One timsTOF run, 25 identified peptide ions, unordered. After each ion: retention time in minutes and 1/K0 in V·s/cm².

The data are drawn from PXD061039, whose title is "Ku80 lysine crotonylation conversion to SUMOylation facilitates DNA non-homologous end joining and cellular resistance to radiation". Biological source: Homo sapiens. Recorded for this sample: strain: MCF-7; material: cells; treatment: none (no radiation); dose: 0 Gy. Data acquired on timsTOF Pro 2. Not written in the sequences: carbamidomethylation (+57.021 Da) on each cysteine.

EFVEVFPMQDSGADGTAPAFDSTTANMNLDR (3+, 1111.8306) RT 75.4 min; 1/K0 = 1.082
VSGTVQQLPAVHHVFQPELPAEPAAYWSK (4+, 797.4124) RT 57.7 min; 1/K0 = 0.947
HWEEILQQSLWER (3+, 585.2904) RT 58.8 min; 1/K0 = 0.861
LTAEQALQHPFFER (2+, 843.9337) RT 44.4 min; 1/K0 = 1.145
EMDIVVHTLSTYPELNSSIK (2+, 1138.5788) RT 61.8 min; 1/K0 = 1.346
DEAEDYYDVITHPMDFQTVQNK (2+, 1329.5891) RT 66.6 min; 1/K0 = 1.329
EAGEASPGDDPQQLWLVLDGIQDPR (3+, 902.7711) RT 80.4 min; 1/K0 = 1.084
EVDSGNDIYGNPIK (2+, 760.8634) RT 25.8 min; 1/K0 = 1.021
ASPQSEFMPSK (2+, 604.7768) RT 17.4 min; 1/K0 = 0.900
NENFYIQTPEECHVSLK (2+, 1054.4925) RT 38.1 min; 1/K0 = 1.183
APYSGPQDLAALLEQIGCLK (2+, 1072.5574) RT 86.0 min; 1/K0 = 1.223
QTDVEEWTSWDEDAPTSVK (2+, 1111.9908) RT 53.9 min; 1/K0 = 1.215
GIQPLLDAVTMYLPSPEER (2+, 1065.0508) RT 83.8 min; 1/K0 = 1.216
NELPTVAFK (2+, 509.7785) RT 32.7 min; 1/K0 = 0.840
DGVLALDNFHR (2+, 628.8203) RT 36.5 min; 1/K0 = 0.966
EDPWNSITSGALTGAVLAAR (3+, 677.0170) RT 77.4 min; 1/K0 = 0.967
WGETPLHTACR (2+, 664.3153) RT 13.0 min; 1/K0 = 0.971
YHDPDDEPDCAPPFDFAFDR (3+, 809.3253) RT 58.6 min; 1/K0 = 0.915
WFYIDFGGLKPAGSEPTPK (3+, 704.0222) RT 66.3 min; 1/K0 = 0.895
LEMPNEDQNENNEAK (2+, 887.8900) RT 13.4 min; 1/K0 = 1.058
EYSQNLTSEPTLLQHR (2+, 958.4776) RT 30.3 min; 1/K0 = 1.194
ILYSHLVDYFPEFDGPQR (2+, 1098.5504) RT 68.7 min; 1/K0 = 1.277
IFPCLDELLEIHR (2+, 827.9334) RT 75.4 min; 1/K0 = 1.109
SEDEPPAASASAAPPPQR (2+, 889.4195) RT 10.6 min; 1/K0 = 1.098
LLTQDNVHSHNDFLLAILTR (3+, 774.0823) RT 65.2 min; 1/K0 = 0.999